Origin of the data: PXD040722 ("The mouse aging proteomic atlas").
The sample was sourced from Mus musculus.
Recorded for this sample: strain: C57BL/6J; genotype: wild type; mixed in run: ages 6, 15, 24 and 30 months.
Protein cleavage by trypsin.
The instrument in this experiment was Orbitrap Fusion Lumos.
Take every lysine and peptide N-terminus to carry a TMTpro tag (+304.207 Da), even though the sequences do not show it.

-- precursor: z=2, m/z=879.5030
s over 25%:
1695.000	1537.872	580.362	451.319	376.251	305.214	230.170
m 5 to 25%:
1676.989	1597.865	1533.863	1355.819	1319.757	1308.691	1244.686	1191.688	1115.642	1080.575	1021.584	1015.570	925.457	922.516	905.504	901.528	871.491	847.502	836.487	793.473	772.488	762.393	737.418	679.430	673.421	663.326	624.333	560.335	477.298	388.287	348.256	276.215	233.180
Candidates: {"ATM[+15.9949]LVENVEK": "99%"}
Modified residues: oxidation on M3
Formula: C64[13C]14H134N14[15N]4O24S
Calculated mass: 1756.9890 Da
Precursor error: +1.4 ppm
Matched intensity: 49%
Assignments:
451.32	y1
580.36	y2
679.43	y3
793.47	y4
922.52	y5
1021.58	y6
376.25	b1
477.30	b2
624.33	b3
737.42	b4
836.49	b5
560.34	b3-CH4SO
673.42	b4-CH4SO
772.49	b5-CH4SO
901.53	b6-CH4SO
1015.57	b7-CH4SO
348.26	a1
847.50	precursor-CH4SO(2+)
305.21	cleaved tag